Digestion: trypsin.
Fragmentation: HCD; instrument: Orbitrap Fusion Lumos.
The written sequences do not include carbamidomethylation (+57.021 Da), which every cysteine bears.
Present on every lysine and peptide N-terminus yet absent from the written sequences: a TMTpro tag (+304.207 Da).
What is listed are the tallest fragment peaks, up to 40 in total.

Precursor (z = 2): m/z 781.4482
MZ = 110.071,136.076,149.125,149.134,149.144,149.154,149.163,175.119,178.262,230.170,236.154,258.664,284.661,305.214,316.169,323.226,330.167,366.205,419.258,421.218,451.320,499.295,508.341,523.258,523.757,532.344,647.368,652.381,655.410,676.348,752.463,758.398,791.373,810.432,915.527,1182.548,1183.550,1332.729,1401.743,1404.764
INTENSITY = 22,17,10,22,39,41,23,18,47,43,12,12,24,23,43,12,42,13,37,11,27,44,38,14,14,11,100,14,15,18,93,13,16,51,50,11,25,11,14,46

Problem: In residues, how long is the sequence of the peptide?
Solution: It contains 8 residues.

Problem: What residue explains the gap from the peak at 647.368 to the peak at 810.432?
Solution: The gap amounts to 163.064; the matching residue is tyrosine (Y) at residue mass 163.063.

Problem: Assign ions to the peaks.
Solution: b3+ = 647.37, y4+ = 752.46, b4+ = 810.43, y5+ = 915.53, y2+ = 508.34, b1+ = 419.26, y1+ = 451.32, tag ion = 305.21, Imm-Y = 136.08, y3+ = 655.41, b2+ = 532.34

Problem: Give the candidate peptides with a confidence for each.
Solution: NLDYPFGK (secure, 99%)

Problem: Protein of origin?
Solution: N-acylethanolamine-hydrolyzing acid amidase (Naaa, Q9D7V9), residues 148 to 155.

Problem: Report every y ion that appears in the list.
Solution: y1, y2, y3, y4 and y5.

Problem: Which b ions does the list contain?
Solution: b1, b2, b3 and b4.

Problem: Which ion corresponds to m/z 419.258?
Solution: The peak at m/z 419.258 is assigned to b1+, which represents the first residue (N), charge 1+.